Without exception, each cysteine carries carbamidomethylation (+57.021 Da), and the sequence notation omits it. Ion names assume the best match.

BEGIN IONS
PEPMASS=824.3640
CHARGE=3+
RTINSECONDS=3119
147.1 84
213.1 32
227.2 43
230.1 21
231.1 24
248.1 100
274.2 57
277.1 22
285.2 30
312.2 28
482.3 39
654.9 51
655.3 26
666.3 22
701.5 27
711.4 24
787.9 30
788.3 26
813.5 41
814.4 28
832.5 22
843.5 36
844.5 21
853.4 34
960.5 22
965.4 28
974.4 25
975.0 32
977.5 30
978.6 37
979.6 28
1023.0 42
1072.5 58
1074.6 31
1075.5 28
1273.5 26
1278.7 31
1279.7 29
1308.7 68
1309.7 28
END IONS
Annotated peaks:
m/z 147.1: y1 +Q
m/z 248.1: y2 +T
m/z 285.2: b3 +LGN
m/z 977.5: b9
m/z 787.9: b14²⁺
m/z 853.4: b15²⁺ +M
m/z 974.4: b17²⁺ +IE
m/z 230.1: y2-H2O
m/z 231.1: y2-NH3
m/z 960.5: b9-NH3
m/z 965.4: b17-H2O²⁺
Proposed sequence: LGNLDAFMDDHCNAMIEYLTQ
How sure: 0.90
Monoisotopic mass: 2470.0603 Da | Precursor mass error: +4.0 ppm | Intensity explained: 30% | Backbone bonds with an ion: 7 of 20 | Organism: Nitrosopumilus maritimus

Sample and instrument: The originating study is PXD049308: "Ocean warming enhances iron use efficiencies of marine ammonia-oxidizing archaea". The sample analysed here came from Nitrosopumilus maritimus SCM1. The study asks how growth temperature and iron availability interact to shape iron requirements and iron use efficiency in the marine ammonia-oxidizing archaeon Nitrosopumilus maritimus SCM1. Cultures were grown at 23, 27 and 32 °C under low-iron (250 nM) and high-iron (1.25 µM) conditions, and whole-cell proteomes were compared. Conditions of this sample: strain: SCM1; material: whole cells; medium: trace metal clean medium with 1 mM ammonia. Digestion enzyme: trypsin. The peptides were measured on Orbitrap Fusion. Low-resolution MS/MS; allow 0.5 m/z on fragment masses.